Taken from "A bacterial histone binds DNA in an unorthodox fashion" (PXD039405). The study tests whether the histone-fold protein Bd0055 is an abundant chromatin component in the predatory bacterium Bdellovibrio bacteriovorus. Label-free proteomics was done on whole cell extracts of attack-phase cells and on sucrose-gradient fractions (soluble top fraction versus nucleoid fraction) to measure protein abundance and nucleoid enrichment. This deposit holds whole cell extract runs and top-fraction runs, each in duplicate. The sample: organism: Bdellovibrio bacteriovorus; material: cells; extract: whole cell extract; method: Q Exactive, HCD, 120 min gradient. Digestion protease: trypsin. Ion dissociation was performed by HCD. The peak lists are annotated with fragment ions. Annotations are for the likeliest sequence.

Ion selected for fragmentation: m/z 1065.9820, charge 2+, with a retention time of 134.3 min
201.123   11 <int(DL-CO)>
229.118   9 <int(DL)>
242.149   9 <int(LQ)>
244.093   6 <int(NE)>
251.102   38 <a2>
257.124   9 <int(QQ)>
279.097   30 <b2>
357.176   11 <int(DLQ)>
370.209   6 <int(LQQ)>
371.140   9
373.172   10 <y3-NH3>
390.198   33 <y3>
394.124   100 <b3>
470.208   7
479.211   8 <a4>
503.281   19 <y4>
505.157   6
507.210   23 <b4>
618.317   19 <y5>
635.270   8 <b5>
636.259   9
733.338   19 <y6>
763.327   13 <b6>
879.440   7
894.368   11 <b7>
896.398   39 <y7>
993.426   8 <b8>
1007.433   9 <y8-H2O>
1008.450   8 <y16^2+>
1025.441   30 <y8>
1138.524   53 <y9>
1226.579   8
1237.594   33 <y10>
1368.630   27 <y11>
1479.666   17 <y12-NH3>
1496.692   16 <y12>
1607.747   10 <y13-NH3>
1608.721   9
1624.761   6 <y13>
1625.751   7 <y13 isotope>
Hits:
1. DYDLQQMVLEYDDINEK, 0.98
Calculated mass: 2129.9463 Da
Precursor mass error: +1.5 ppm
Intensity explained: 92%
Bonds covered: 14 of 16
Neutral mass: 2129.949 Da